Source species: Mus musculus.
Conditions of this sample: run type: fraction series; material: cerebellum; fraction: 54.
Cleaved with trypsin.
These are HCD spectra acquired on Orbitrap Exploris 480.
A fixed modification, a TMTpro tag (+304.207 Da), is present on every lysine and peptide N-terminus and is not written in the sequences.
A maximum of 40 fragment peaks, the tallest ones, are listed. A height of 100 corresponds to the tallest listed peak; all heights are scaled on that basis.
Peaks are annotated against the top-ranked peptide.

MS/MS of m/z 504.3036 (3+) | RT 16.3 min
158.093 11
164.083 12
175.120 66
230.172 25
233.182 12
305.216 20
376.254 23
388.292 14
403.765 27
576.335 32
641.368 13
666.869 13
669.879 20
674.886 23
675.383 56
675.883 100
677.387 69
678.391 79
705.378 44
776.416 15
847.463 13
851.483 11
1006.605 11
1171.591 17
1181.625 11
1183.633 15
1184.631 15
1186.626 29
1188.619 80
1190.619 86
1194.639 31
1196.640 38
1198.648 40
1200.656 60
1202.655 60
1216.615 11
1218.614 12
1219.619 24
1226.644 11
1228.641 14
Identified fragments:
y_1 +R	175.120
y_4++ +AQK	403.765
y_6 +AE	1006.605
b_1 +A	376.254
b_3 +EA	576.335
b_4 +E	705.378
b_5 +A	776.416
y_1-NH3	158.093
a_4	677.387
cleaved tag	305.216
Putative peptide: AEAEAQKR
Conf.: very strong
PTMs: only the fixed ones | Chemical formula: C52[13C]14H113N15[15N]4O20 | Theoretical neutral mass: 1509.8760 Da | Error: +8.5 ppm | Source protein: LIM domain only 7 (Lmo7, A0AAQ4VMW3) | Species: Mus musculus | Neutral mass: 1509.889 Da | Residues the ladder does not order: Q6-K7